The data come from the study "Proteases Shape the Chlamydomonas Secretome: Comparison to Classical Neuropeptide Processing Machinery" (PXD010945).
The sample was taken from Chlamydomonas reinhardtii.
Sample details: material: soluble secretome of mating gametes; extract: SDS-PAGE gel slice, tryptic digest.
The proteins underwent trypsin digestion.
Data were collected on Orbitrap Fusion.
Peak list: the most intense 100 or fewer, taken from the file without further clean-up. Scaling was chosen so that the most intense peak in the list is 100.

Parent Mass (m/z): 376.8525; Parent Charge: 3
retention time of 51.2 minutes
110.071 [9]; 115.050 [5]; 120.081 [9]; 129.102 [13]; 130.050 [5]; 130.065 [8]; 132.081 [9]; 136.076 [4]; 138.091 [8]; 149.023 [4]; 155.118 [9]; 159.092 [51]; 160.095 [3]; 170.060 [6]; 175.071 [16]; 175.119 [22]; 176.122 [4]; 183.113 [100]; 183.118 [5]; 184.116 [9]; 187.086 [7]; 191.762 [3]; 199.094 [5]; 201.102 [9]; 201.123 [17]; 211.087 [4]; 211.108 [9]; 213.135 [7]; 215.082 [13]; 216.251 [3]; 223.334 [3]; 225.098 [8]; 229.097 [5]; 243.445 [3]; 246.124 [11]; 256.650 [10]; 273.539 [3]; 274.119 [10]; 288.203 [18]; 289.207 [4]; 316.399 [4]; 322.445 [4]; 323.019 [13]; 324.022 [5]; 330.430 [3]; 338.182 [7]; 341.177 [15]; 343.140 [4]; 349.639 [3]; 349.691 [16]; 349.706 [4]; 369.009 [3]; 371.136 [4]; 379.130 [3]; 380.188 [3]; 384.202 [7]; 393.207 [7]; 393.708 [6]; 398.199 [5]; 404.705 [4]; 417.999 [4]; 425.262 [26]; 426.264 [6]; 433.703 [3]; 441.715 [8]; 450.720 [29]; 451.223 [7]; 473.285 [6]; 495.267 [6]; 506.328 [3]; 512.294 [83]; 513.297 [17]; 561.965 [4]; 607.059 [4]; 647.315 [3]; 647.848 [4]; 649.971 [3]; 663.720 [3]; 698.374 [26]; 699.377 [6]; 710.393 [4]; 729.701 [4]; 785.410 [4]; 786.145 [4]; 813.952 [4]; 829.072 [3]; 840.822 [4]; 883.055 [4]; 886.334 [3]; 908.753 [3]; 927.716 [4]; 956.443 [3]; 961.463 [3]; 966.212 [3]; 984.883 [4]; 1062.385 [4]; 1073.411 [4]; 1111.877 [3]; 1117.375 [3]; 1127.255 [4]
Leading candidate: EVDSWSHLR, 0.99
Modifications: none
Elemental formula: C49H73N15O16
Calculated mass: 1127.5360 Da
Error: -0.3 ppm
Intensity explained: 51%
Cleavages seen: 7 of 8
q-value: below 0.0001
Protein: Amine oxidase domain-containing protein (CHLRE_12g560900v5, A0A2K3D5G7)
Peak labels: 110.071 (imm H); 159.092 (imm W); 160.095 (imm W M+1); 175.119 (y1); 176.122 (y1 M+1); 201.123 (a2); 211.108 (b2-H2O); 213.135 (y3^2); 225.098 (int SH); 246.124 (int SW-CO); 256.650 (y4^2); 274.119 (int SW); 288.203 (y2); 289.207 (y2 M+1); 338.182 (int SHL); 341.177 (y5-NH3^2); 349.691 (y5^2); 384.202 (y6-H2O^2); 393.207 (y6^2); 393.708 (y6^2 M+1); 425.262 (y3); 426.264 (y3 M+1); 441.715 (y7-H2O^2); 450.720 (y7^2); 451.223 (y7^2 M+1); 495.267 (y4-NH3); 512.294 (y4); 513.297 (y4 M+1); 698.374 (y5); 699.377 (y5 M+1); 785.410 (y6)